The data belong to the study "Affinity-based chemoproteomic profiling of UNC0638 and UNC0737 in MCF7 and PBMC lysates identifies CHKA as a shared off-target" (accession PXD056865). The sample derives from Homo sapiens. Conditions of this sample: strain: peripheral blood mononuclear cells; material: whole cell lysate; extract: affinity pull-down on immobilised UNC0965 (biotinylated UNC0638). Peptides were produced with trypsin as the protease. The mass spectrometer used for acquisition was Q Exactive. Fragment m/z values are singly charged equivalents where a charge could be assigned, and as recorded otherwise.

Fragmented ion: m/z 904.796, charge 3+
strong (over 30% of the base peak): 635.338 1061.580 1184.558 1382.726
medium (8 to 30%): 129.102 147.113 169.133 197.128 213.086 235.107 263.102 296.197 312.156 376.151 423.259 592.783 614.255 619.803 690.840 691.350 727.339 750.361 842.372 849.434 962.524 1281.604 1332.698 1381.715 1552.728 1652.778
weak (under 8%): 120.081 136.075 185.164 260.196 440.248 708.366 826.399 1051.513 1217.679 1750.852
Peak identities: 147.113 = y1 +K, 260.196 = y2 +L, 423.259 = y3 +Y, 635.338 = y5 +PD, 750.361 = y6 +D, 849.434 = y7 +V, 962.524 = y8 +L, 1061.580 = y9 +V, 1217.679 = y11 +GV, 1332.698 = y12 +D, 263.102 = b2 +DF, 614.255 = b5 +VDH, 727.339 = b6 +L, 842.372 = b7 +D, 1184.558 = b10 +KVD, 592.783 = b10^2, 1281.604 = b11 +P, 690.840 = b12^2 +V, 1552.728 = b14 +DG, 826.399 = b15^2 +V, 1750.852 = b16 +V, 129.102 = y1-H2O, 1051.513 = b9-H2O, 235.107 = a2, 169.133 = int PV-CO, 197.128 = int PV, 213.086 = int DP, 312.156 = int VDP, 376.151 = int PDY, 440.248 = int KVDP, 120.081 = Imm-F, 136.075 = Imm-Y
Assignment: DFVDHLDKVDPVDGVVLVDPDYLK - very high, 99%
Calculated mass: 2711.3694 Da | Cleavages seen: 17 of 23 | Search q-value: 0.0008 | Neutral mass: 2711.366 Da | Order not fixed by the main ion series: D1-F2, V3-H5, K8-D10, P20-D21